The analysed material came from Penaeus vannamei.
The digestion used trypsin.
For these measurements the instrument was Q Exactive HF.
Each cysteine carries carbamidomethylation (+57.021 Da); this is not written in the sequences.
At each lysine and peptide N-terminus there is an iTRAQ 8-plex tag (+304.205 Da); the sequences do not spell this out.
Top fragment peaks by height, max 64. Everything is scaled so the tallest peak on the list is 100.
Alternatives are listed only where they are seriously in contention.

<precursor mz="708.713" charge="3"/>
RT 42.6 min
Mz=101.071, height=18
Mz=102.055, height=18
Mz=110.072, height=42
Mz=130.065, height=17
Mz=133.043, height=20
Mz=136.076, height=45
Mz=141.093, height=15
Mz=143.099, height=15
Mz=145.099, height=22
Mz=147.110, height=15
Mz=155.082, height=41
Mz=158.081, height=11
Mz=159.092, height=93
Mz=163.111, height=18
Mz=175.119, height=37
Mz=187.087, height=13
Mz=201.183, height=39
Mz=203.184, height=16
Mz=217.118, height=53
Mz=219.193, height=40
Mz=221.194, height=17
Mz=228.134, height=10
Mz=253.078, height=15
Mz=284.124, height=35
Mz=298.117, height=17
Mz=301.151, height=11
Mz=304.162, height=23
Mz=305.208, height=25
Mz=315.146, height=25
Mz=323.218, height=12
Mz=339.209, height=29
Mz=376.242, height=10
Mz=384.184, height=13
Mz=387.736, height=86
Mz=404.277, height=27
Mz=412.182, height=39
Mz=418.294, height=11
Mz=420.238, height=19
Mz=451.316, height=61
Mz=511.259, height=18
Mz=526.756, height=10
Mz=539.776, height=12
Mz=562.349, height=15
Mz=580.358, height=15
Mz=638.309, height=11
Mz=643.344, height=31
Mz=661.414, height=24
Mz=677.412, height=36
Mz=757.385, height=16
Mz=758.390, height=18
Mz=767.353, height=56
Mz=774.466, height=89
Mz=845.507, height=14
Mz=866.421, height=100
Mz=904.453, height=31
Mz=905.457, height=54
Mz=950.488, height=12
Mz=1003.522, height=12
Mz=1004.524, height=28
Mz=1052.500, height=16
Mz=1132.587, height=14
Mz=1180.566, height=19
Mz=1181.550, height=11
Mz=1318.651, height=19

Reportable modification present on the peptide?
No, none.

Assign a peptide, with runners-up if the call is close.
{"DSMEVWQVAPPEK": "confident, 99%"}

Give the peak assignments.
y(1) = 451.32, y(2) = 580.36, y(3) = 677.41, y(3)^2+ = 339.21, y(4) = 774.47, y(4)^2+ = 387.74, y(5) = 845.51, b(1) = 420.24, b(3) = 638.31, b(4) = 767.35, b(5) = 866.42, b(6) = 1052.50, b(7) = 1180.57, y(2)-18 = 562.35, immonium Q = 101.07, immonium E = 102.06, immonium W = 159.09

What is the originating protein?
Alpha 2 macroglobulin (C7M84_018195, A0A423SI55), residues 232 to 244.

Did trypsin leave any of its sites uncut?
None were missed.

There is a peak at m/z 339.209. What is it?
Ion y(3)^2+ is the peak at m/z 339.209: the last 3 residues (PEK), charge 2+.

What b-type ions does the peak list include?
b1, b3, b4, b5, b6 and b7.